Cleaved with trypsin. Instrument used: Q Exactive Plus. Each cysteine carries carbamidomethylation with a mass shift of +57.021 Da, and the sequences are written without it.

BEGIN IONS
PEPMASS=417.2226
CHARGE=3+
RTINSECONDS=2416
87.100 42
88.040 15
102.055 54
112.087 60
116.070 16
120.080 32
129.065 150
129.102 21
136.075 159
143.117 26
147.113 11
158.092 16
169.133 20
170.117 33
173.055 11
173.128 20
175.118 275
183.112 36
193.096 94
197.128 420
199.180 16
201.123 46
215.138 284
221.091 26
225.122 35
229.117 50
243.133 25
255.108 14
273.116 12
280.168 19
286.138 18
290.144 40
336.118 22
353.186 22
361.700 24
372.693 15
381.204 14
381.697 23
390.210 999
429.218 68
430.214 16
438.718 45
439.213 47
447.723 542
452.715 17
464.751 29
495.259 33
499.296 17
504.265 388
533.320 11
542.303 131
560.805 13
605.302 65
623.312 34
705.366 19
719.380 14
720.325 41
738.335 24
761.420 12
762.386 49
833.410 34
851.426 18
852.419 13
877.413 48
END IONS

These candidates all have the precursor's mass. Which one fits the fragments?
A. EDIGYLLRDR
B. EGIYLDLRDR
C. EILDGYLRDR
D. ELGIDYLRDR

The answer is C. b and y ion matches: 4 for A, 4 for B, 9 for C and 7 for D.

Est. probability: 99%
Annotated peaks:
88.040 → D immonium
102.055 → a1
112.087 → R-NH3 immonium
136.075 → Y immonium
158.092 → y1-NH3
173.055 → int(DG)
175.118 → y1
193.096 → int(GY-CO)
201.123 → int(LD-CO)
215.138 → a2
221.091 → int(GY)
225.122 → b2-H2O
229.117 → int(LD)
243.133 → b2
273.116 → y2-NH3
280.168 → y4²⁺
286.138 → int(LDG)
290.144 → y2
336.118 → int(DGY)
353.186 → y5-NH3²⁺
361.700 → y5²⁺
381.204 → y6-H2O²⁺
381.697 → y6-NH3²⁺
390.210 → y6²⁺
429.218 → y3-NH3
438.718 → y7-H2O²⁺
439.213 → y7-NH3²⁺
447.723 → y7²⁺
495.259 → y8-H2O²⁺
504.265 → y8²⁺
542.303 → y4-NH3
560.805 → y9²⁺
705.366 → y5-NH3
762.386 → y6-NH3
877.413 → y7-NH3